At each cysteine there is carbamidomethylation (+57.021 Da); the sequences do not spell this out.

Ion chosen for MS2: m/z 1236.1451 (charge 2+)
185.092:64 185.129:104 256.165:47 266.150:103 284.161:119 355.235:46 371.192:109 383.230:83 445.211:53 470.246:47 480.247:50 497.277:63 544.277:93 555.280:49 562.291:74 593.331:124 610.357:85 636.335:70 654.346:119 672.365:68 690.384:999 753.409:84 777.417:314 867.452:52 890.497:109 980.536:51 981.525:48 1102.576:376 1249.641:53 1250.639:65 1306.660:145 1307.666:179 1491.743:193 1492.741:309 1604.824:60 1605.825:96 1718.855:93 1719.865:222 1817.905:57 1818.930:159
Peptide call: LAADPSVVNLGQGFPDISPPSYVK
Reliability: 0.99
Lower-ranked matches: nothing close
Modifications: none
Mass error: +0.5 ppm
Intensity explained: 84%
Backbone bonds with an ion: 15 of 23
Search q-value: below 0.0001
Species: Mus musculus
Measured neutral mass: 2470.276 Da
Assignments: 185.092 int(PS) | 185.129 b2 | 256.165 b3 | 266.150 int(PSV-H2O) | 284.161 int(PSV) | 371.192 b4 | 383.230 int(PSVV) | 544.277 int(PPSYV) | 555.280 b6 | 593.331 y5 | 610.357 int(PSVVNL) | 636.335 b7-H2O | 654.346 b7 | 672.365 y6-H2O | 690.384 y6 | 753.409 b8 | 777.417 y7 | 867.452 b9 | 890.497 y8 | 980.536 b10 | 1102.576 y10 | 1249.641 y11 | 1250.639 y11 iso1 | 1306.660 y12 | 1307.666 y12 iso1 | 1491.743 y14 | 1492.741 y14 iso1 | 1604.824 y15 | 1605.825 y15 iso1 | 1718.855 y16

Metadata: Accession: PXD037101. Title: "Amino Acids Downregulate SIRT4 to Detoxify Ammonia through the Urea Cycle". Sample: Mus musculus. Experimental condition: material: liver; extract: carbamyl-lysine peptide immunoenrichment. Protein digestion was performed with trypsin. Instrument and fragmentation method: Orbitrap Fusion Lumos, HCD.